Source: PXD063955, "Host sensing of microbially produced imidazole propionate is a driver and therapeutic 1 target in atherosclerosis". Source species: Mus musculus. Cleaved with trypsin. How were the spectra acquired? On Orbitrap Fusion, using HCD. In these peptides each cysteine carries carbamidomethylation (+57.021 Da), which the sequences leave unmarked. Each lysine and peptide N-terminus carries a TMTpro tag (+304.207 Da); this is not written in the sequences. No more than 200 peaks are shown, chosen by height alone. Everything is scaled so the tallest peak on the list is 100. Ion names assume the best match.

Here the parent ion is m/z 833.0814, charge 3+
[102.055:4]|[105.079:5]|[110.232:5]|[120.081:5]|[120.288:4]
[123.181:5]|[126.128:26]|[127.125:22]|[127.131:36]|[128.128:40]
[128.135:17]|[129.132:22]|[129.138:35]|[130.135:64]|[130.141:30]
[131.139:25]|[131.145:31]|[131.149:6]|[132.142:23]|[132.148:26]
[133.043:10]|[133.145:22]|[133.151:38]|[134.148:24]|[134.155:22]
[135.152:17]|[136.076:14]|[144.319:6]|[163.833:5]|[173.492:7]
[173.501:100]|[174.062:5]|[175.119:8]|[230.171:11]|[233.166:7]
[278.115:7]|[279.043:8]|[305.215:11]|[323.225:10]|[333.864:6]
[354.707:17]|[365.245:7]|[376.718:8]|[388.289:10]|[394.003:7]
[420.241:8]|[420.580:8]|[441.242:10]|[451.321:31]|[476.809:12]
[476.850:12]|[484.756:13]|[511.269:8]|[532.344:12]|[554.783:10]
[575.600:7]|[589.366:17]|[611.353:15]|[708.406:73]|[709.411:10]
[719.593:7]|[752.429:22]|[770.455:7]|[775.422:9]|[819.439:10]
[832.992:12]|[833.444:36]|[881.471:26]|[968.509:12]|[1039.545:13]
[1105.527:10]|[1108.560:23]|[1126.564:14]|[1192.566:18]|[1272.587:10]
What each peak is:
y1 +K: 451.321
y2 +C: 611.353
y3 +P: 708.406
y3++: 354.707
y8: 1272.587
b2 +NI: 532.344
b3 +G: 589.366
b4 +Y: 752.429
b5 +E: 881.471
b6 +S: 968.509
b7 +A: 1039.545
b8 +S: 1126.564
y4-H2O: 819.439
b8-H2O: 1108.560
Imm-E: 102.055
Imm-C(cam): 133.043
Imm-Y: 136.076
intact tag: 305.215
tag reporter: 126.128
tag reporter: 127.125
tag reporter: 127.131
tag reporter: 128.128
tag reporter: 128.135
tag reporter: 129.132
tag reporter: 129.138
tag reporter: 130.135
tag reporter: 130.141
tag reporter: 131.139
tag reporter: 131.145
tag reporter: 131.149
tag reporter: 132.142
tag reporter: 132.148
tag reporter: 133.145
tag reporter: 133.151
tag reporter: 134.148
tag reporter: 134.155
tag reporter: 135.152
y3 13C: 709.411
Best hit: NIGYESASVSSTCEPCK
Confidence: 99%
Close rivals: nothing close
Monoisotopic mass: 2496.2122 Da | Organism: Mus musculus | Precursor neutral mass: 2496.222 Da